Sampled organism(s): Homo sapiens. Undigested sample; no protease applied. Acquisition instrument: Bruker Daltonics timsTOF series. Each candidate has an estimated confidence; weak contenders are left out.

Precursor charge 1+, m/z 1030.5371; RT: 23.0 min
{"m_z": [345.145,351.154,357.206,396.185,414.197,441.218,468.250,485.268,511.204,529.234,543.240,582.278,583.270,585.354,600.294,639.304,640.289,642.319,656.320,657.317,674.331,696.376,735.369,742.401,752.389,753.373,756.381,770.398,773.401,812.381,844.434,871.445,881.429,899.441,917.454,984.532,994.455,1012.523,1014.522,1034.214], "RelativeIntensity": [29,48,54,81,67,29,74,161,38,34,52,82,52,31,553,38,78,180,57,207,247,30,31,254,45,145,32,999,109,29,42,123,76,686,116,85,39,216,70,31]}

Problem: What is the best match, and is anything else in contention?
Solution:
- KEVQDGIEL, 99%

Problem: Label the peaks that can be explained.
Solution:
414.197: int(QDGI)
485.268: b4+
582.278: b5-H2O+
583.270: b5-NH3+
600.294: b5+
639.304: b6-H2O+
640.289: b6-NH3+
656.320: y6-H2O+
657.317: b6+
674.331: y6+
742.401: a7+
752.389: b7-H2O+
753.373: b7-NH3+
770.398: b7+
773.401: y7+
871.445: a8+
881.429: b8-H2O+
899.441: b8+
1012.523: parent-H2O+

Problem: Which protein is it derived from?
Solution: Cold shock domain-containing protein E1 (CSDE1, O75534), residues 703 to 711.

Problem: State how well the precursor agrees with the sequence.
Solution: Calculation gives m/z 1030.5415, hence an error of -4.3 ppm.

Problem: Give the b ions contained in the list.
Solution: b4, b5, b6, b7 and b8.

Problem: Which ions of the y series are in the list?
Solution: y6 and y7.